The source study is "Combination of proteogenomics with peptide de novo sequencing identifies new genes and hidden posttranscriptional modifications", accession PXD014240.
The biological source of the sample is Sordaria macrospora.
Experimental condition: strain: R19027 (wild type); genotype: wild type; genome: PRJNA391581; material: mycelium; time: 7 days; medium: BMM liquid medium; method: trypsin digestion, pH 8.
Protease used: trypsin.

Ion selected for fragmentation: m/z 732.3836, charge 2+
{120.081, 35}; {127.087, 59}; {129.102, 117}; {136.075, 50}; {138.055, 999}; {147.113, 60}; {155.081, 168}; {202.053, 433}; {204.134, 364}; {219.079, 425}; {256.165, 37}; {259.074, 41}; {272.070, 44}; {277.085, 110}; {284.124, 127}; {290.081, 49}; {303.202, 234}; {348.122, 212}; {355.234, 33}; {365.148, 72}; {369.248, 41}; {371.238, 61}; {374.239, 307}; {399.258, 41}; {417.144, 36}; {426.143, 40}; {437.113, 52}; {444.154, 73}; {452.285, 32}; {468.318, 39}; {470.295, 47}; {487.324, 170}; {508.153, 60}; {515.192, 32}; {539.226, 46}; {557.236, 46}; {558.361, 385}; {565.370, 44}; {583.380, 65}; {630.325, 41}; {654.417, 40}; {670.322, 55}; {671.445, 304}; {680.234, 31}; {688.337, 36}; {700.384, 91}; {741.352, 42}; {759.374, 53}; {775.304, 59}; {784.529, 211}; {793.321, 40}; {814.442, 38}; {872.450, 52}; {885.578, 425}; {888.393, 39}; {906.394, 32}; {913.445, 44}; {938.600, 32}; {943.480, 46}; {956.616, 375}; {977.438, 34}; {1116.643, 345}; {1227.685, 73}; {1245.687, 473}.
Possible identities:
1. AM(ox)EC(cam)ATLIALAVGK - almost certain, 99%
Theoretical neutral mass: 1462.7524 Da | Intensity explained: 70% | Protein match: Importin N-terminal domain-containing protein (SMACR_03526, A0A8S9A677) | Taxon: Sordaria macrospora | Neutral mass: 1462.753 Da
Ions assigned:
129.102: y1-H2O
147.113: y1
155.081: b2-CH4SO
204.134: y2
219.079: b2
256.165: int ALA
259.074: int M(ox)E-H2O
272.070: int EC(cam)-H2O
277.085: int M(ox)E
284.124: b3-CH4SO
290.081: int EC(cam)
303.202: y3
348.122: b3
355.234: int ALAV
369.248: int IALA
374.239: y4
399.258: int ATLI
437.113: int M(ox)EC(cam)
444.154: b4-CH4SO
470.295: y5-NH3
487.324: y5
508.153: b4
515.192: b5-CH4SO
558.361: y6
654.417: y7-NH3
671.445: y7
680.234: b6
700.384: precursor-CH4SO 2+
775.304: b7-H2O
784.529: y8
793.321: b7
885.578: y9
888.393: b8-H2O
913.445: b9-CH4SO
938.600: y10-H2O
956.616: y10
977.438: b9
1116.643: y11
1227.685: y12-H2O
1245.687: y12